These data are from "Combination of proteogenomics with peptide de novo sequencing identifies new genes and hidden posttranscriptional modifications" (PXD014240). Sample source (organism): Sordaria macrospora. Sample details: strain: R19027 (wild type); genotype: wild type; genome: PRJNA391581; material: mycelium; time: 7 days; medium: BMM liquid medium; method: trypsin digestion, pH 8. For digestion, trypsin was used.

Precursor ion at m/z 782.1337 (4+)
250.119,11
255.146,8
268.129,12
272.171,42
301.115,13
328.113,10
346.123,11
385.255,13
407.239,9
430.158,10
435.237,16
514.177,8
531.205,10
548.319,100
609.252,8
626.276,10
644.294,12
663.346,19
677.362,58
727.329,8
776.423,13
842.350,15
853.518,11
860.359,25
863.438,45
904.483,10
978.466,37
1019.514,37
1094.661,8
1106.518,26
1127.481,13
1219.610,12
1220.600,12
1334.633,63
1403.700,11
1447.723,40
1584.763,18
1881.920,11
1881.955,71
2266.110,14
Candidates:
1. ANDETLTDPSTVPSLHLDIQDWEYIPR	almost certain, 99%
Mods: none; Theoretical neutral mass: 3124.4989 Da; Error: +2.2 ppm; Cleavages seen: 17 of 26; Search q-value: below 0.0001; Source protein: Tyrosinase copper-binding domain-containing protein (SMACR_07902, A0A8S8ZUY8); Measured neutral mass: 3124.506 Da; Residues the ladder does not order: A1-D3, T7-D8, P9-V12, P13-L15, P26-R27
Fragment ions: 255.146 -> y2-NH3 | 272.171 -> y2 | 301.115 -> b3 | 328.113 -> int. DET-H2O | 346.123 -> int. DET | 385.255 -> y3 | 430.158 -> b4 | 435.237 -> int. PSLH | 514.177 -> b5-NH3 | 531.205 -> b5 | 548.319 -> y4 | 626.276 -> b6-H2O | 644.294 -> b6 | 663.346 -> int. PSLHLD | 677.362 -> y5 | 727.329 -> b7-H2O | 842.350 -> b8-H2O | 860.359 -> b8 | 863.438 -> y6 | 978.466 -> y7 | 1106.518 -> y8 | 1127.481 -> b11-H2O | 1219.610 -> y9 | 1334.633 -> y10 | 1447.723 -> y11 | 1584.763 -> y12 | 1881.955 -> y15